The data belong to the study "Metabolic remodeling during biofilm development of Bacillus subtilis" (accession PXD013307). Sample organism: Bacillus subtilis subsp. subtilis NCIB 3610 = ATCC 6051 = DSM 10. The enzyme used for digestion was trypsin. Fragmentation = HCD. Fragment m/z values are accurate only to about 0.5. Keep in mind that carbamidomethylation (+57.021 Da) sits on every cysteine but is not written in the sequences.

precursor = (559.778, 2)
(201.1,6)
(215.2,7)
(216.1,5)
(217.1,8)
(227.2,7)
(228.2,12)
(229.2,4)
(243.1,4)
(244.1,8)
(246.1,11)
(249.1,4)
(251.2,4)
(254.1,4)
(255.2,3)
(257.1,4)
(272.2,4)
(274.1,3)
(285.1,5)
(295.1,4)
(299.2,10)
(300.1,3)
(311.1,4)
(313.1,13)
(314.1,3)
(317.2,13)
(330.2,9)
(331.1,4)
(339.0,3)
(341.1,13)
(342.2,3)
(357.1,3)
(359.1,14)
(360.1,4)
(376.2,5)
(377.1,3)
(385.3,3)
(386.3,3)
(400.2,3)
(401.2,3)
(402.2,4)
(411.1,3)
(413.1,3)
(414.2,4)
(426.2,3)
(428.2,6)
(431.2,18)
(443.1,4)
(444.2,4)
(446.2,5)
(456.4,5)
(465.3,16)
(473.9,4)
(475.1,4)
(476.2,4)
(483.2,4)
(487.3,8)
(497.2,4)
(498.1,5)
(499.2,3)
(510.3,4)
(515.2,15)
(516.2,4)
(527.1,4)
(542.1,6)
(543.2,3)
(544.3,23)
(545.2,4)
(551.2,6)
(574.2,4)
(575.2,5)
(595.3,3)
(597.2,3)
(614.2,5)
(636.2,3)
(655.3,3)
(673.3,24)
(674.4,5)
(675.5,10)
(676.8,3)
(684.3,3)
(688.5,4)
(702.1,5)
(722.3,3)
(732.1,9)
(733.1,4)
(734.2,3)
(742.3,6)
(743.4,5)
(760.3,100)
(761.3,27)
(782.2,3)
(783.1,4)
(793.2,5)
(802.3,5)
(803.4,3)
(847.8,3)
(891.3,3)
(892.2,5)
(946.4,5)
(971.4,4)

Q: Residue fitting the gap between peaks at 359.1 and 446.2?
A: The distance between the peaks is 87.1, which fits the residue mass of serine (S), 87.0.

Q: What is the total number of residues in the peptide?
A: Residue count: 10.

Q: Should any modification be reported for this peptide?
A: Modifications to report: none.

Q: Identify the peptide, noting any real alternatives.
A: DGWSEINAVK (almost certain, 99%)

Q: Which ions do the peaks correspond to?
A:
228.2,y2-H2O+
246.1,y2+
299.2,y3-H2O+
317.2,y3+
341.1,b3-H2O+
359.1,b3+
360.1,b3+ isotope
414.2,y4-NH3+
428.2,b4-H2O+
431.2,y4+
446.2,b4+
544.3,y5+
545.2,y5+ isotope
575.2,b5+
673.3,y6+
674.4,y6+ isotope
760.3,y7+
761.3,y7+ isotope
802.3,b7+
803.4,b7+ isotope
946.4,y8+

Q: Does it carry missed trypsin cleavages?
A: Zero.

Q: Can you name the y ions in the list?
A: y2, y3, y4, y5, y6, y7 and y8.

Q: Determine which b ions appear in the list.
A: b3, b4, b5 and b7.